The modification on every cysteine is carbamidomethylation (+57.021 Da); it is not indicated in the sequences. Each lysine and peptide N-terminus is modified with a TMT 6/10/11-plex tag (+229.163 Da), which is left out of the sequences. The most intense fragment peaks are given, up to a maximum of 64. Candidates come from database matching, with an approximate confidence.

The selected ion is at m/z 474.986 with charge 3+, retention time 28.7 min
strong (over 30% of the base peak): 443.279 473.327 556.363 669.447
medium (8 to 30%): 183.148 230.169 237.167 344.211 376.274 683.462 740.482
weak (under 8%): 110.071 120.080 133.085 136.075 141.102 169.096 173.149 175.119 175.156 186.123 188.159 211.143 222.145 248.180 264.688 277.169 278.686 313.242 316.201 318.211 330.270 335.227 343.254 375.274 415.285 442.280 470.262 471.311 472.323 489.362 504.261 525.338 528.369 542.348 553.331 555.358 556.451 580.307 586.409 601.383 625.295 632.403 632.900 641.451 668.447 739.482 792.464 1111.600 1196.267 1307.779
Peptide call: NVIIAPLPK, probability 0.99
Mods: only the fixed ones; Monoisotopic mass: 1421.9376 Da; Share of listed intensity explained: 82%; Bonds covered: 8 of 8; Observed mass: 1421.936 Da; Residues the ladder does not order: none
Interpreted peaks: 141.102 int AP-CO, 169.096 int AP, 183.148 int PL-CO, 211.143 int PL, 230.169 intact tag, 237.167 y2++, 344.211 b1, 376.274 y1, 415.285 a2, 443.279 b2, 473.327 y2, 528.369 a3, 556.363 b3, 586.409 y3, 641.451 a4, 669.447 b4, 683.462 y4, 740.482 b5

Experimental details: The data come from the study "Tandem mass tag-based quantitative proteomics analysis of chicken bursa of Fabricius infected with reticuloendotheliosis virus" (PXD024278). Sample from Gallus gallus. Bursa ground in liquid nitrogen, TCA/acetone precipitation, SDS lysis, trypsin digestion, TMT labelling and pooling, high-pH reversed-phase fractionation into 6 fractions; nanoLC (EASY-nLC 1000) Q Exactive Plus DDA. Recorded for this sample: strain: specific-pathogen-free chicken; material: bursa of Fabricius; fraction: 5. Enzyme: trypsin. Mass spectrometer: Q Exactive Plus. Fragmentation method: HCD.